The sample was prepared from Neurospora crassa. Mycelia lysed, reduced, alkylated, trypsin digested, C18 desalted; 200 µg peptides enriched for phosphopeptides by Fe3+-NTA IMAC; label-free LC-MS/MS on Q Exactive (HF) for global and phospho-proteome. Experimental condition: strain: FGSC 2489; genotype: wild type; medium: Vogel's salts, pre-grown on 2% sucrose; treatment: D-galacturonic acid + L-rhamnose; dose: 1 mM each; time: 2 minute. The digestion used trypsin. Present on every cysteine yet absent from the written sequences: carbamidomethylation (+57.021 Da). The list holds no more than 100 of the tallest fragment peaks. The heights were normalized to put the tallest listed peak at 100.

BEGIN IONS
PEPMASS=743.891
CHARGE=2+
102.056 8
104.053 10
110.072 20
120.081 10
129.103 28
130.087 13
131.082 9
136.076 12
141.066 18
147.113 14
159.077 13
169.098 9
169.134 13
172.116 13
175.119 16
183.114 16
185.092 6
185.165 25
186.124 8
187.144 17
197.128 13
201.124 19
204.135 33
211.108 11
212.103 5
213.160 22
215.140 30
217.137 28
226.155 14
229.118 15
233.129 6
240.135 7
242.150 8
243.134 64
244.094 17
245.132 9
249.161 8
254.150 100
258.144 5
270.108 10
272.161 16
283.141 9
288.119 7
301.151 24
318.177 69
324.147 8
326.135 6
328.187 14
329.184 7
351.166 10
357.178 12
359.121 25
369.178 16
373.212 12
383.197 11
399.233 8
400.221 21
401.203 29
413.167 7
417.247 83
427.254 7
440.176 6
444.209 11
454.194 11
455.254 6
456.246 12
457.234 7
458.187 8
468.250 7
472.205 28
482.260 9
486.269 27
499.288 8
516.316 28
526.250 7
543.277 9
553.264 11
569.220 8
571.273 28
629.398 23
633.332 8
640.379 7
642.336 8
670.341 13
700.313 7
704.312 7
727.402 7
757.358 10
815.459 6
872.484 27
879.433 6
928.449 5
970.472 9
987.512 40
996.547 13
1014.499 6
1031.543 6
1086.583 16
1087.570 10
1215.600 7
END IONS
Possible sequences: {"GTIEVDGADLVVNGK": "secure, 99%"}
Mods: none; Calculated monoisotopic mass: 1485.7675 Da; Backbone bonds with an ion: 12 of 14; Protein: Glyceraldehyde-3-phosphate dehydrogenase (gpd-1, P54118); Protein positions: 57-71; Observed mass: 1485.767 Da; Order not fixed by the main ion series: G1-T2, A8-D9
Fragment ions:
102.056	imm E
129.103	y1-H2O
130.087	y1-NH3
131.082	a2
141.066	b2-H2O
147.113	y1
159.077	b2
185.165	internal-LV-CO
186.124	y2-H2O
187.144	internal-TI-CO
197.128	internal-TI-H2O
201.124	internal-EV-CO
204.135	y2
211.108	internal-EV-H2O
213.160	internal-LV
215.140	internal-TI
229.118	internal-EV
243.134	internal-IE
244.094	internal-DGA
254.150	b3-H2O
272.161	b3
301.151	y3-NH3
318.177	y3
328.187	internal-DLV
357.178	internal-GADL
359.121	internal-DGAD
383.197	b4-H2O
399.233	y8-H2O^2+
400.221	y4-NH3
401.203	b4
417.247	y4
427.254	internal-DLVV
482.260	b5-H2O
499.288	y5-NH3
516.316	y5
629.398	y6
727.402	y7-NH3
815.459	y8
872.484	y9
987.512	y10
1086.583	y11